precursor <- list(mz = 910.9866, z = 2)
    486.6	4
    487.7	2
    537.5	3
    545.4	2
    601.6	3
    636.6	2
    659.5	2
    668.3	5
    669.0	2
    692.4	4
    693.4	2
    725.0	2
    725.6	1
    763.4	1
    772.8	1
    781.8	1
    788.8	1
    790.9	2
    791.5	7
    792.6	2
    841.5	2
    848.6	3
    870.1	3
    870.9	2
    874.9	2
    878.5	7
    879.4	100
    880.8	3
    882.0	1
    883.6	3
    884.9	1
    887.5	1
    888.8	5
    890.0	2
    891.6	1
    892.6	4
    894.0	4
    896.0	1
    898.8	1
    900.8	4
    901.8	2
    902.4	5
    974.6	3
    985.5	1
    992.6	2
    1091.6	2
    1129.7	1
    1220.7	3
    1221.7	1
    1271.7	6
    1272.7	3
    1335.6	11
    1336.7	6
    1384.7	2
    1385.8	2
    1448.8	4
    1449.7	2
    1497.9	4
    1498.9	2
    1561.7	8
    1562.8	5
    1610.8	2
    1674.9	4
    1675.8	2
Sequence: [+57.0215]-RTM[+15.9949]TEVGGSVEDLILK [low, 45%] / RTM[+15.9949]TE[+57.0215]VGGSVEDLILK [very low, 10%]
The fragments leave the site open.
Fragment ions, assuming the first:
486.6: y4
601.6: y5
692.4: b5
791.5: b6
848.6: b7
992.6: b9
1091.6: b10
1220.7: b11
1335.6: b12
1448.8: b13
1561.7: b14
1674.9: b15
974.6: b9-H2O
487.7: y4 isotope
693.4: b5 isotope
792.6: b6 isotope
1221.7: b11 isotope
1336.7: b12 isotope
1449.7: b13 isotope
1562.8: b14 isotope
1675.8: b15 isotope

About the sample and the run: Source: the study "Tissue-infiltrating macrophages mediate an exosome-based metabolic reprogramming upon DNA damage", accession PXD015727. Sampled organism(s): Mus musculus. Protease used: trypsin. Run on LTQ Orbitrap. The fragment scans are low resolution (about ±0.5 m/z).